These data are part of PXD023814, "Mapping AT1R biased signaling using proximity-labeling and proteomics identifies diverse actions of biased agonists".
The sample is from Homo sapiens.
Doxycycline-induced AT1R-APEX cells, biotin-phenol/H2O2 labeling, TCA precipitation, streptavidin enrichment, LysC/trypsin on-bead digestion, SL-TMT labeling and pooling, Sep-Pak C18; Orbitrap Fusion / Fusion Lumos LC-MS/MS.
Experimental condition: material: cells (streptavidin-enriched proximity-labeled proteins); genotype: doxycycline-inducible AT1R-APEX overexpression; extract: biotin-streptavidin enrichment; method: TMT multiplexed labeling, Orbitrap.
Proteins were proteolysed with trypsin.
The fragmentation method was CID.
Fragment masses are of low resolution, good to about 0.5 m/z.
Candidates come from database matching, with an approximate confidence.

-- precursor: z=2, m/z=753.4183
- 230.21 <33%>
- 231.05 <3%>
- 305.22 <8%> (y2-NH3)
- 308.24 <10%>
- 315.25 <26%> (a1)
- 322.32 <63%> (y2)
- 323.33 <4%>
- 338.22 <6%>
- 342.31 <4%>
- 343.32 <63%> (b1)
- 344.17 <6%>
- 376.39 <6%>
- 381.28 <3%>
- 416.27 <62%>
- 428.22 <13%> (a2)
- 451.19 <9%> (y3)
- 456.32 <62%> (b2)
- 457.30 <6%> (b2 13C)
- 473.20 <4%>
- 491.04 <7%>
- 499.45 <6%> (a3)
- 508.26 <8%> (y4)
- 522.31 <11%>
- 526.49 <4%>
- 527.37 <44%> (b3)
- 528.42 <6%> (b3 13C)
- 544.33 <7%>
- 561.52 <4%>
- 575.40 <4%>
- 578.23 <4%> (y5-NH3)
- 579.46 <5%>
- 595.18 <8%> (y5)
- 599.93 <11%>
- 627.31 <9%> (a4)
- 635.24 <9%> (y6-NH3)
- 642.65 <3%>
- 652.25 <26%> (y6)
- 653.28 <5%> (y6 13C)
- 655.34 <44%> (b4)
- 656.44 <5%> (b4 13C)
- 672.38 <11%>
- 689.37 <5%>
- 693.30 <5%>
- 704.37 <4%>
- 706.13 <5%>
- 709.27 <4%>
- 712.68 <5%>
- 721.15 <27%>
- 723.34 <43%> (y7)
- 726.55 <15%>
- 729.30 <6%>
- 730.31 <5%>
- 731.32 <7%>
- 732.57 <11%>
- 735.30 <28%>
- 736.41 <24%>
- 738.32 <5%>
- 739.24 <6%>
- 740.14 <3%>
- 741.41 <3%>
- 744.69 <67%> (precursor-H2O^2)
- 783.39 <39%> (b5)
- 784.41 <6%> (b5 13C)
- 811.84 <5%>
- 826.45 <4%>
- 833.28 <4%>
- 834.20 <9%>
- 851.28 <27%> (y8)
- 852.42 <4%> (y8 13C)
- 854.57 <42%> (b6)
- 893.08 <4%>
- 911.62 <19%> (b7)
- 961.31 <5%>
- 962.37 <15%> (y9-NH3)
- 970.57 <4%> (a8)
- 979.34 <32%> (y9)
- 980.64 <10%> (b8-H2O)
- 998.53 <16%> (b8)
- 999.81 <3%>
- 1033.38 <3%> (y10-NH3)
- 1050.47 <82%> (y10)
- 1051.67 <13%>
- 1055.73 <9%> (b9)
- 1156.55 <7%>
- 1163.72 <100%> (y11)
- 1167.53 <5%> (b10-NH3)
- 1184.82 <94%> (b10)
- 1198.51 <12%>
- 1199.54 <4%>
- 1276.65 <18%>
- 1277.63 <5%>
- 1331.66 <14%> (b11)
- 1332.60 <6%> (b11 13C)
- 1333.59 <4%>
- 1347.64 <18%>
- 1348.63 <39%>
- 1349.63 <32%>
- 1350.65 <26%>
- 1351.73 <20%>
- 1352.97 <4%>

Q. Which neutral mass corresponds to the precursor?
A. A neutral mass of 1504.822 Da follows from (m/z − 1.00728) × 2.

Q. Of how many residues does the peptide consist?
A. 12 residues.

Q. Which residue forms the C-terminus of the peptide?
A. Arginine [R].

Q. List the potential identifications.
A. [TMT6plex]-LLAQQAGSGEFR
Certainty: confident
Lower-ranked matches: none

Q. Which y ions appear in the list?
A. y2, y3, y4, y5, y6, y7, y8, y9, y10 and y11.

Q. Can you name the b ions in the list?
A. b1, b2, b3, b4, b5, b6, b7, b8, b9, b10 and b11.

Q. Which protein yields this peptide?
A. Coiled-coil domain-containing protein 85C (CCDC85C, A6NKD9), residues 286 to 297.

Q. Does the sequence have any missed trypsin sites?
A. None were missed.